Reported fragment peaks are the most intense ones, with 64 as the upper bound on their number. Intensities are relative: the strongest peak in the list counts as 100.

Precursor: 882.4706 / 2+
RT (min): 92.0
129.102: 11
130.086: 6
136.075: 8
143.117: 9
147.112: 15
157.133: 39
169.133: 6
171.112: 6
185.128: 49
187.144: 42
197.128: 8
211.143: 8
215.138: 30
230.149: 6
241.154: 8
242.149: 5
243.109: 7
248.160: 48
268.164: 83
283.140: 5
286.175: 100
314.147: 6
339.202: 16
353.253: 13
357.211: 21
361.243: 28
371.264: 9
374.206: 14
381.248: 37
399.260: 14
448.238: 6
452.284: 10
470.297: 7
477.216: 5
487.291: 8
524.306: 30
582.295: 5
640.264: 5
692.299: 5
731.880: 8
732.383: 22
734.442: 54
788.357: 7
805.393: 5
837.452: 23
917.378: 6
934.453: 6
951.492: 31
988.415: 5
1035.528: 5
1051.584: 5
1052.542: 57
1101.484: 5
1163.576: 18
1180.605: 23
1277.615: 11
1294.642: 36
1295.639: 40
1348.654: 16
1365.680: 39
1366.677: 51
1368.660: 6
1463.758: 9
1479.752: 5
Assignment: AITIANQTNCPLYITK
Est. probability: 99%
Monoisotopic mass: 1762.9288 Da | Error: -1.2 ppm | Share of listed intensity explained: 84% | Bonds covered: 13 of 15 | Taxon: Homo sapiens
Peak annotations: 129.102 is y1-18, 130.086 is y1-17, 136.075 is imm Y, 147.112 is y1, 157.133 is a2, 185.128 is b2, 187.144 is int. IT-28, 197.128 is int. IT-18, 211.143 is int. PL, 215.138 is int. IT, 230.149 is y2-18, 243.109 is int. NQ, 248.160 is y2, 268.164 is b3-18, 286.175 is b3, 314.147 is int. ANQ, 361.243 is y3, 371.264 is a4, 374.206 is int. PLY, 381.248 is b4-18, 399.260 is b4, 452.284 is b5-18, 470.297 is b5, 477.216 is int. CPLY, 487.291 is int. PLYI, 524.306 is y4, 582.295 is y10-17^2, 734.442 is y6, 837.452 is y7, 951.492 is y8, 1052.542 is y9, 1163.576 is y10-17, 1180.605 is y10, 1277.615 is y11-17, 1294.642 is y11, 1295.639 is y11 13C, 1348.654 is y12-17, 1365.680 is y12, 1366.677 is y12 13C

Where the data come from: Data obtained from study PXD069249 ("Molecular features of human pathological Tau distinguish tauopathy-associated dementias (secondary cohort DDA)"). The analysed material came from Homo sapiens. Pathological Tau was isolated from post-mortem brain tissue of people with different tauopathies to find disease-specific molecular features. This subset compares progressive supranuclear palsy, corticobasal degeneration and Pick's disease in one brain region (Brodmann area 39). Sample details: material: brain tissue, Brodmann area 39; extract: sarkosyl-insoluble fraction; clinical group: progressive supranuclear palsy. Enzyme: trypsin. Acquisition details: instrument Q Exactive HF, fragmentation HCD.